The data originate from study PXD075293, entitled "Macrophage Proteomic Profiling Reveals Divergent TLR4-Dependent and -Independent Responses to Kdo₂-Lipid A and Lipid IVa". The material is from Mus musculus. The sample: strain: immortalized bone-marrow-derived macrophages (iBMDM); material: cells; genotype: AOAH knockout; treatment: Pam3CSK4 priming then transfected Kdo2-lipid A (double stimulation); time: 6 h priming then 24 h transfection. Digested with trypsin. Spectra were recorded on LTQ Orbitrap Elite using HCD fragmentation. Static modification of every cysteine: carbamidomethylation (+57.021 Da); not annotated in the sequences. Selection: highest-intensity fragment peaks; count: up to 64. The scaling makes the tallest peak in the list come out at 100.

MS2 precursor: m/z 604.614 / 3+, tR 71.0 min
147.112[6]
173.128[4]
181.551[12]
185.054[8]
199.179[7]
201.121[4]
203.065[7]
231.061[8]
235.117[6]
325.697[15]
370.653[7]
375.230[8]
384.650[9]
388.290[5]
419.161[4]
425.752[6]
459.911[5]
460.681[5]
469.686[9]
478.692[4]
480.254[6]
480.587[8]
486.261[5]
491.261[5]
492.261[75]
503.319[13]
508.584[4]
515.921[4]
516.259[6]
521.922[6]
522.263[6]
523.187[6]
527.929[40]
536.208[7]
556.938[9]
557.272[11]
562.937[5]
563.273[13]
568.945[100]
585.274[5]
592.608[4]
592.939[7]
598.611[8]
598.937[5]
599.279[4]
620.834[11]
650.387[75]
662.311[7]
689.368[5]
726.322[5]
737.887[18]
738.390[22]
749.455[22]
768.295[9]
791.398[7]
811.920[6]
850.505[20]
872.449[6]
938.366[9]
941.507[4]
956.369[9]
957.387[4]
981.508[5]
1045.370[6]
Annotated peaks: {"147.112": "y1 +K", "388.290": "y3 +KL", "503.319": "y4 +D", "650.387": "y5 +F", "325.697": "y5(2+)", "749.455": "y6 +V", "375.230": "y6(2+)", "850.505": "y7 +T", "425.752": "y7(2+)", "527.929": "y13(3+)", "231.061": "b2 +DD", "1045.370": "b9-H2O", "523.187": "b9-H2O(2+)", "203.065": "a2", "598.611": "precursor-H2O(3+)", "598.937": "precursor-NH3(3+)"}
Peptide candidates: {"DDP(+15.99)HACYSTVFDKLK": "outside chance", "DDPH(+15.99)ACYSTVFDKLK": "outside chance"}
The site of the modification is ambiguous.